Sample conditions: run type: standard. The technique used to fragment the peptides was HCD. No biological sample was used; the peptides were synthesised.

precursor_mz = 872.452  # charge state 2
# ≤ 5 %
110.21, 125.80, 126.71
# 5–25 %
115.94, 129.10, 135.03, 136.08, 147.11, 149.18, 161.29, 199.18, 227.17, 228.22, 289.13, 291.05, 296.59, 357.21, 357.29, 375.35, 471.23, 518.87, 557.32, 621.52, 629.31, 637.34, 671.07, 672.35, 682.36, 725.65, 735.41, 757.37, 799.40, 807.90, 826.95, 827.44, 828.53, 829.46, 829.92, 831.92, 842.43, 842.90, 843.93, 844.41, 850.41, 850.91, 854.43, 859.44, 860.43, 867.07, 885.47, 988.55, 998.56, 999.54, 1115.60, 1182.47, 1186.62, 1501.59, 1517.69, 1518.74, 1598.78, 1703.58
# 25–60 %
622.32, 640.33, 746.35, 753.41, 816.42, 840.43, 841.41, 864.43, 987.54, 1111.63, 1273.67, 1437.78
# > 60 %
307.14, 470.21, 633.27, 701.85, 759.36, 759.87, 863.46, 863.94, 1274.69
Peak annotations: 147.11 y1 | 307.14 y2 | 470.21 y3 | 633.27 y4 | 746.35 y5 | 859.44 y6 | 987.54 y7 | 1115.60 y8 | 1186.62 y9 | 1273.67 y10 | 637.34 y10^2+ | 701.85 y11^2+ | 759.36 y12^2+ | 227.17 b2 | 629.31 b6 | 757.37 b7 | 885.47 b8 | 998.56 b9 | 1111.63 b10 | 1274.69 b11 | 1437.78 b12 | 799.40 b13^2+ | 129.10 y1-H2O | 289.13 y2-H2O | 842.43 y6-NH3 | 199.18 a2 | 863.46 precursor-H2O^2+ | 863.94 precursor-NH3^2+ | 136.08 immonium Y
Possible identities: {"LLDESAQKILYYC[+57.0215]K": "99%"}
PTMs: carbamidomethylation on C13
Elemental formula: C79H126N18O24S
Theoretical neutral mass: 1742.8913 Da
Cleavages seen: 12 of 13
Residues whose order the peaks leave open: none